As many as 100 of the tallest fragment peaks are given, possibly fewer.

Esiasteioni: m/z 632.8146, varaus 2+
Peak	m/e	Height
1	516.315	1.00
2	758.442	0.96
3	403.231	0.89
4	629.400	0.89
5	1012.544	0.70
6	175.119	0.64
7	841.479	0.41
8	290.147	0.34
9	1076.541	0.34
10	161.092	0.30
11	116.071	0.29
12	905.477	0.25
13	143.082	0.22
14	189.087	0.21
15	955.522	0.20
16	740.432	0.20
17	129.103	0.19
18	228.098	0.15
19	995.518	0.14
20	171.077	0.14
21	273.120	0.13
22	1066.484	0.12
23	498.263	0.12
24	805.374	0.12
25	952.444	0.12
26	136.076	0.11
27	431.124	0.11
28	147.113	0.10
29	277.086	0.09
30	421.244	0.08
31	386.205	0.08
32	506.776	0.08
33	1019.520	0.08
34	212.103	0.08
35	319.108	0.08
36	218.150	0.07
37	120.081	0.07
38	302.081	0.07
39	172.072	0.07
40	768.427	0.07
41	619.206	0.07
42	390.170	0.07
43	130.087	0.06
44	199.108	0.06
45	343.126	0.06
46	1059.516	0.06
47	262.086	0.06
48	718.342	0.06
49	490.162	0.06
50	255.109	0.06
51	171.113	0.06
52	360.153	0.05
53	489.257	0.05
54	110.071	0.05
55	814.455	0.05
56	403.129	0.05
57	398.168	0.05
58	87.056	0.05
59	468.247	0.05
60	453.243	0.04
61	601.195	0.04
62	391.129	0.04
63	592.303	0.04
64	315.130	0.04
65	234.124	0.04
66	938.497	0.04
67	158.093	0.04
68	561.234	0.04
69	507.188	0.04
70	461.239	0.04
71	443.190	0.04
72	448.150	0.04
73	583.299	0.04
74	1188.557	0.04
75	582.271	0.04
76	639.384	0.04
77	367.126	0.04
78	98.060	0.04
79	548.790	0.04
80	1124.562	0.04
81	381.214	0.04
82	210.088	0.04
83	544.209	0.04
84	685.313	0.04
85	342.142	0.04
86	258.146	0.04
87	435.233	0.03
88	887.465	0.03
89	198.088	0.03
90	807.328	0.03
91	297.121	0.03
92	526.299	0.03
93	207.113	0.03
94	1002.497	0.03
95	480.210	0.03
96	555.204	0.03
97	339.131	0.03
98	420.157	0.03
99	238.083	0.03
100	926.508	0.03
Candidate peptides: {"STGNM[+15.9949]ELILDR": "99%"}
PTMs: oxidation on M5 | Error: +1.4 ppm | Explained intensity: 71% | Backbone bonds with an ion: 9 of 10
Matched peaks:
ion	m/z
immonium N	87.056
y1-NH3	158.093
a2	161.092
b2-H2O	171.077
int(GN)	172.072
y1	175.119
b2	189.087
b3-H2O	228.098
int(NM[+15.9949])	262.086
y2-NH3	273.120
int(M[+15.9949]E)	277.086
y2	290.147
int(GNM[+15.9949])	319.108
b4-H2O	342.142
b4-NH3	343.126
b4	360.153
y3-NH3	386.205
int(M[+15.9949]EL)	390.170
int(NM[+15.9949]E)	391.129
y3	403.231
int(TGNM[+15.9949])	420.157
y7-CH4SO++	421.244
b5-CH4SO	443.190
int(GNM[+15.9949]E)	448.150
y7++	453.243
b5-NH3	490.162
b5	507.188
y4	516.315
b6-NH3	619.206
y5	629.400
b7-CH4SO	685.313
y6-H2O	740.432
y6	758.442
y7-CH4SO	841.479
y7-H2O	887.465
y7	905.477
y8-CH4SO	955.522
y8-NH3	1002.497
y9-CH4SO	1012.544
y8	1019.520
y9-NH3	1059.516
y9	1076.541

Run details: The sample was sourced from Borreliella burgdorferi. Experimental condition: run type: fraction series; strain: B31-5A4; extract: total proteome, high pH reversed-phase fractionation; fraction: fraction 12.